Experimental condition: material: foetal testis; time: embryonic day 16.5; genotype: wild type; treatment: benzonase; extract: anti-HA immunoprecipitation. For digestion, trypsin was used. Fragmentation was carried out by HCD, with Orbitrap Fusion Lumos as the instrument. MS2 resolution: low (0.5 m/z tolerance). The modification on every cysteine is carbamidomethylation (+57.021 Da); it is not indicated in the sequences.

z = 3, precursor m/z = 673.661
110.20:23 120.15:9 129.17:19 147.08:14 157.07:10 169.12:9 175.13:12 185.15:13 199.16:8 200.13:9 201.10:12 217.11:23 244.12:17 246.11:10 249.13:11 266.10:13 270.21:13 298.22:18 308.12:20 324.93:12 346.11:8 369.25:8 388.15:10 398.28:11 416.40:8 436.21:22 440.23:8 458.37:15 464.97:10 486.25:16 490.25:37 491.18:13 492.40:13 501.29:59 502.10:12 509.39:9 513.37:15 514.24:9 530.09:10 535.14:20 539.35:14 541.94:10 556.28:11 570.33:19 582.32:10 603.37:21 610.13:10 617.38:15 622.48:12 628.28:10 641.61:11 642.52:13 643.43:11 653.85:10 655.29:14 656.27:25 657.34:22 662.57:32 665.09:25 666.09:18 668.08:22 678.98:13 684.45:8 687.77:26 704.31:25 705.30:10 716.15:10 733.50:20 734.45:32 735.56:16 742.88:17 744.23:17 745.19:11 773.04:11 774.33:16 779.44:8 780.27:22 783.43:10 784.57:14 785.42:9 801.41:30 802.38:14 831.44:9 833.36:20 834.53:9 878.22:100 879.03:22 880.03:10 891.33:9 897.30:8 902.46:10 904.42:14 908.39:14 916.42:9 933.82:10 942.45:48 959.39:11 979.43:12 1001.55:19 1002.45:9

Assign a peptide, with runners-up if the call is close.
FCQVPAAGTGAGTGSSGPGLAR
Reliability: very high, 99%
Alternatives: none in contention

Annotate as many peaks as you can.
157.07	y1-H2O
175.13	y1
246.11	y2
308.12	b2
398.28	y4-H2O
416.40	y4
436.21	b3
513.37	y5
535.14	b4
570.33	y6
657.34	y7
742.88	y18 2+
774.33	b7
783.43	y9-H2O or y19-H2O 2+
801.41	y9
902.46	y10
942.45	y11-NH3
959.39	y11